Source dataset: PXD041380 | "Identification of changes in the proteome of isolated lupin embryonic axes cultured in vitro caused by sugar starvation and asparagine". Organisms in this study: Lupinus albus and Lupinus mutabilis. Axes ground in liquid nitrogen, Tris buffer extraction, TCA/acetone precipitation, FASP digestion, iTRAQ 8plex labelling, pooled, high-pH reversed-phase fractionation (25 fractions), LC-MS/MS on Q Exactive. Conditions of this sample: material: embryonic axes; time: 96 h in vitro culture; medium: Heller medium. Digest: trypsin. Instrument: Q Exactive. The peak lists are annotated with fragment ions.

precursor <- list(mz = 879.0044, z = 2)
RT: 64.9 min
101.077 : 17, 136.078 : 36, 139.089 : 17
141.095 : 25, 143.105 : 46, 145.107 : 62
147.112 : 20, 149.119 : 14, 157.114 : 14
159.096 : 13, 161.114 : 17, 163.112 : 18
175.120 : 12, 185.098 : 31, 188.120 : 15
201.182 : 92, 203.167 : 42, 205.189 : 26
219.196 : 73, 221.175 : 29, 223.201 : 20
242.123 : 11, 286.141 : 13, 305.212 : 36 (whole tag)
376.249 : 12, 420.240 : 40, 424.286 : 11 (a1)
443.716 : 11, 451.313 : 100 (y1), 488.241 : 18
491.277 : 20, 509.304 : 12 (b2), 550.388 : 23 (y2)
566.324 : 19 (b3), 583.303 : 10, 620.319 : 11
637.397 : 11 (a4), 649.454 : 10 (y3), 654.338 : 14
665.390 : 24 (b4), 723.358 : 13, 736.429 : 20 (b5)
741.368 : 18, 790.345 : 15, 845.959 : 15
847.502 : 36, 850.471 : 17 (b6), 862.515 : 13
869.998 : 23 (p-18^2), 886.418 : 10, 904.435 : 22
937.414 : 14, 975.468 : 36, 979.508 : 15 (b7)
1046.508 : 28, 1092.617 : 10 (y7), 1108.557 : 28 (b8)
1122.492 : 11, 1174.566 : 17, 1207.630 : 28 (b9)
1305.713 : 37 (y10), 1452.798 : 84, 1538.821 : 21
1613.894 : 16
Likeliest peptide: (itraq8)-FGGVANEEVVK(itraq8)
Reliability: very high
Runners-up: none
PTMs: an iTRAQ 8-plex tag on the N-terminus and an iTRAQ 8-plex tag on K11 | Calculated monoisotopic mass: 1755.9981 Da | Error: -2.2 ppm | Explained intensity: 27% | Bond coverage: 10 of 10 | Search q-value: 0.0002 | Protein match: SOUL heme-binding protein (LLUT_LOCUS7373, A0AAV1WAR6) | Location: 182-192 | Precursor neutral mass: 1755.994 Da | Order taken from the database: none